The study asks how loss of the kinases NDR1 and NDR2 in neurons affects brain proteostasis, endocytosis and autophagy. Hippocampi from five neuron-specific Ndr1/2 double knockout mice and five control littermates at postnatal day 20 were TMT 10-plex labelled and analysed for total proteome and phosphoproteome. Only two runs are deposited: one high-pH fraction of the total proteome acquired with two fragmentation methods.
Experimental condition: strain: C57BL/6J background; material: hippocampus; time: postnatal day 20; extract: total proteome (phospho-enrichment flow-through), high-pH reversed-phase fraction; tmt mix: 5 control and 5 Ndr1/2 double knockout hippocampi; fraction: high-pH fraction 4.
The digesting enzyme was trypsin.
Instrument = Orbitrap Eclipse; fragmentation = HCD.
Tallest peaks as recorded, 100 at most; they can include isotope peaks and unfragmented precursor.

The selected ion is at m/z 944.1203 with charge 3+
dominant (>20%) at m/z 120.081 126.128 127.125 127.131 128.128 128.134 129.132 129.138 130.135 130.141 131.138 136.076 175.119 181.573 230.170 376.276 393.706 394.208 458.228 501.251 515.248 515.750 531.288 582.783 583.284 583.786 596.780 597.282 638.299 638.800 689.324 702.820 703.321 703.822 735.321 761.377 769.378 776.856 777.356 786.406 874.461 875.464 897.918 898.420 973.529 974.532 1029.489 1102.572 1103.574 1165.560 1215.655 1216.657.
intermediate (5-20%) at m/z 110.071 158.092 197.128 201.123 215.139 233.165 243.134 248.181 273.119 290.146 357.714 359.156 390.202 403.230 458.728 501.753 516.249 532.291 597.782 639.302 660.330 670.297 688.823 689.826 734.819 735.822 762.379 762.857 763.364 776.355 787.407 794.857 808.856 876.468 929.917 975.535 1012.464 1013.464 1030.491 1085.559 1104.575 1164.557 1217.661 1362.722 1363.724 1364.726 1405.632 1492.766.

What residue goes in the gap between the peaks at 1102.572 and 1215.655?
The gap amounts to 113.083; the matching residue is leucine or isoleucine (L/I) at residue mass 113.084.

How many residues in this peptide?
21 residues.

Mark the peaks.
175.119	y1
290.146	y2
403.230	y3
531.288	y4
660.330	y5
761.377	y6
874.461	y7
973.529	y8
1102.572	y9
1215.655	y10
1362.722	y11
786.406	b5
393.706	b5++
458.228	b6++
1029.489	b7
515.248	b7++
596.780	b8++
670.297	b9++
734.819	b10++
158.092	y1-NH3
273.119	y2-NH3
769.378	b5-NH3
1012.464	b7-NH3
197.128	int. LT-H2O
215.139	int. LT
243.134	int. LE
359.156	int. TEQ
390.202	int. EFL
120.081	F immonium
136.076	Y immonium
230.170	whole tag
126.128	reporter ion
127.125	reporter ion
127.131	reporter ion
128.128	reporter ion
128.134	reporter ion
129.132	reporter ion
129.138	reporter ion
130.135	reporter ion
130.141	reporter ion
131.138	reporter ion
394.208	b5++ M+1
458.728	b6++ M+1
515.750	b7++ M+1
516.249	b7++ M+2
532.291	y4 M+1
597.282	b8++ M+1
597.782	b8++ M+2
735.321	b10++ M+1
735.822	b10++ M+2
762.379	y6 M+1
787.407	b5 M+1
875.464	y7 M+1
876.468	y7 M+2
974.532	y8 M+1
975.535	y8 M+2
1013.464	b7-NH3 M+1
1030.491	b7 M+1
1103.574	y9 M+1
1104.575	y9 M+2
1216.657	y10 M+1
1217.661	y10 M+2
1363.724	y11 M+1
1364.726	y11 M+2

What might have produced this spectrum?
(+229.16)-NRNGDENYM(+15.99)EFLEVLTEQLDR 99%

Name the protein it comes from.
Solute carrier family 12 member 5 (Slc12a5, Q91V14), residues 1102 to 1122.

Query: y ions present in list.
y1, y2, y3, y4, y5, y6, y7, y8, y9, y10 and y11.